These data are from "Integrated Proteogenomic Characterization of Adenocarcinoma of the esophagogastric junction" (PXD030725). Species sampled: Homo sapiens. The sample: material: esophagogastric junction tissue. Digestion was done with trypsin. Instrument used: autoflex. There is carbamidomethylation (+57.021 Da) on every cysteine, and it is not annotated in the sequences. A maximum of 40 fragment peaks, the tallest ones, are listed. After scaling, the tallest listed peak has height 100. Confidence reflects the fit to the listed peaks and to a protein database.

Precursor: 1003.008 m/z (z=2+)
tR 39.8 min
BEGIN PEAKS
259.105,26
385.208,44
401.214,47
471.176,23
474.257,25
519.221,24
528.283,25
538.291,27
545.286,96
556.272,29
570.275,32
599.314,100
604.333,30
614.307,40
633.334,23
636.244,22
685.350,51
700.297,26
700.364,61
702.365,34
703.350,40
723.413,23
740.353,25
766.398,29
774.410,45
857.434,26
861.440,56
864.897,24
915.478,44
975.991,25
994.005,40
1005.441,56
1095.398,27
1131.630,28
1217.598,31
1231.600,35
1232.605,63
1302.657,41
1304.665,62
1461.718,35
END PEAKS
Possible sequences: {"TTSLAASAASTETLTPTPER": "fairly confident, 90%"}
Mods: none | Matched intensity: 49% | Precursor neutral mass: 2004.001 Da | Stretches of unproven order: T1-A5, S7-A8, T11-L14, P16-T17, P18-R20
Fragment matches: y5 (599.31) | b6 (545.29) | y6 (700.36) | b10 (861.44) | b8-H2O (685.35) | y3 (401.21) | b9 (774.41) | b4-H2O (385.21) | y12 (1302.66) | p-H2O++ (994.01) | b7-H2O (614.31) | b8 (703.35) | y11 (1231.60) | y15++ (766.40) | b5 (474.26)